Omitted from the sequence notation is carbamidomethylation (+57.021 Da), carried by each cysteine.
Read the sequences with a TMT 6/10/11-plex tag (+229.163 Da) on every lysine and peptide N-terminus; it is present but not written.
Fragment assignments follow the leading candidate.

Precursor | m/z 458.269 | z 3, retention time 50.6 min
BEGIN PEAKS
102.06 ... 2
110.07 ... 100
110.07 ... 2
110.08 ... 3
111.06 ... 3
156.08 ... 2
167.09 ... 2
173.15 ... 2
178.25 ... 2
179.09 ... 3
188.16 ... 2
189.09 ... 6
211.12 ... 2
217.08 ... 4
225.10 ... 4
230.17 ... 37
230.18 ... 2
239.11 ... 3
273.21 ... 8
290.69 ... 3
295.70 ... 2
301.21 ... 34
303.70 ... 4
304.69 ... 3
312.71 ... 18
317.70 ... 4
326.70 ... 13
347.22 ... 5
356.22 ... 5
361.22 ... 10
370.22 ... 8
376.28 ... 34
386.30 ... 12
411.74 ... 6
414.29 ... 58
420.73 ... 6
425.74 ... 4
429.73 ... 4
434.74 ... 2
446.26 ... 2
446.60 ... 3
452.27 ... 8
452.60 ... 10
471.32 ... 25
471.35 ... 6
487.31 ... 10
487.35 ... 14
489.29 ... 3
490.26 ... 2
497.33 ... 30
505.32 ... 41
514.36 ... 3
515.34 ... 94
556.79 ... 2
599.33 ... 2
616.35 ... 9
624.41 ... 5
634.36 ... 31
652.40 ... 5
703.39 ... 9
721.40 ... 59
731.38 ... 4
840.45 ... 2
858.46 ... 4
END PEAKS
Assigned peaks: 376.28 [y1 +K], 505.32 [y2 +E], 634.36 [y3 +E], 721.40 [y4 +S], 858.46 [y5 +H], 429.73 [y5++], 301.21 [b1 +A], 414.29 [b2 +L], 515.34 [b3 +T], 652.40 [b4 +H], 326.70 [b4++], 370.22 [b5++ +S], 434.74 [b6++ +E], 487.31 [y2-H2O], 616.35 [y3-H2O], 703.39 [y4-H2O], 840.45 [y5-H2O], 420.73 [y5-H2O++], 497.33 [b3-H2O], 317.70 [b4-H2O++], 361.22 [b5-H2O++], 425.74 [b6-H2O++], 490.26 [b7-H2O++], 273.21 [a1], 386.30 [a2], 487.35 [a3], 624.41 [a4], 452.27 [parent-H2O+++], 189.09 [internal-SE-CO], 211.12 [internal-TH-CO], 217.08 [internal-SE], 225.10 [internal-HS], 239.11 [internal-TH], 102.06 [immonium E], 110.07 [immonium H], 230.17 [tag ion], 452.60 [parent-H2O+++ isotope]
Leading candidate: ALTHSEEK [high]
Elemental formula: C54[13C]8H103N13[15N]2O19 | Matched intensity: 85% | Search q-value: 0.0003 | From protein: Pyruvate phosphate dikinase PEP/pyruvate-binding (Dhaf_1046, B8FZN2) | Residues: 245-252

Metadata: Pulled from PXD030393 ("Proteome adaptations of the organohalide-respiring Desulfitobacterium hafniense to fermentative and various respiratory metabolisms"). Sample origin: Desulfitobacterium hafniense DCB-2. Recorded for this sample: strain: DCB-2; material: cells; extract: OFF-Gel peptide fraction; fraction: 05. Enzyme used for proteolysis: trypsin. Fragmentation: HCD; instrument: Orbitrap Fusion Lumos.